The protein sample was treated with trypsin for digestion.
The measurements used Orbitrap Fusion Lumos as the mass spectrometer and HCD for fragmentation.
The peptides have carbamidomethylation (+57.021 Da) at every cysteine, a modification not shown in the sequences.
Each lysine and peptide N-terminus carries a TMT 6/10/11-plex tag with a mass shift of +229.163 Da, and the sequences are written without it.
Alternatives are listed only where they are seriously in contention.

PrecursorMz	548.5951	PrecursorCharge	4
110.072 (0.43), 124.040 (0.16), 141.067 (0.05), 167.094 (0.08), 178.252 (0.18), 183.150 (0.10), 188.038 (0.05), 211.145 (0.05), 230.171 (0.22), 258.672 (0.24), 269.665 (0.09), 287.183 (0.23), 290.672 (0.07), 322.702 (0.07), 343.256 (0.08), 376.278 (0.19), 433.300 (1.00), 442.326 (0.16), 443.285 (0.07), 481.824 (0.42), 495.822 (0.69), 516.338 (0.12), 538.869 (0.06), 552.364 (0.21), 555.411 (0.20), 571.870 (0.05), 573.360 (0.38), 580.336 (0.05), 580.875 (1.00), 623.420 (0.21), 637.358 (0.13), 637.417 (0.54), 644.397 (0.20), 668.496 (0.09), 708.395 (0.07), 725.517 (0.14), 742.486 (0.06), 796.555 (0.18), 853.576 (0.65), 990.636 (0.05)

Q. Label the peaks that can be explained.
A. y1 +K 376.28; y2 +G 433.30; y3 +M(ox) 580.34; y3(2+) 290.67; y4 +G 637.36; y5 +A 708.40; b1 +L 343.26; b2 +V 442.33; b3 +I 555.41; b4 +L 668.50; b5 +G 725.52; b6 +A 796.56; b7 +G 853.58; b8 +H 990.64; b8(2+) 495.82; b9(2+) +I 552.36; b10(2+) +G 580.88; b11(2+) +L 637.42; b13(2+) +PL 742.49; y3-CH4SO 516.34; y3-CH4SO(2+) 258.67; y4-CH4SO 573.36; y5-CH4SO 644.40; b10-H2O(2+) 571.87; internal LP-CO 183.15; internal LP 211.15; imm H 110.07; cleaved tag 230.17

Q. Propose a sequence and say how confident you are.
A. LVILGAGHIGLPLAGM(ox)GK (confident)

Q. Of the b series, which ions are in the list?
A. b1, b2, b3, b4, b5, b6, b7, b8, b9, b10, b11 and b13.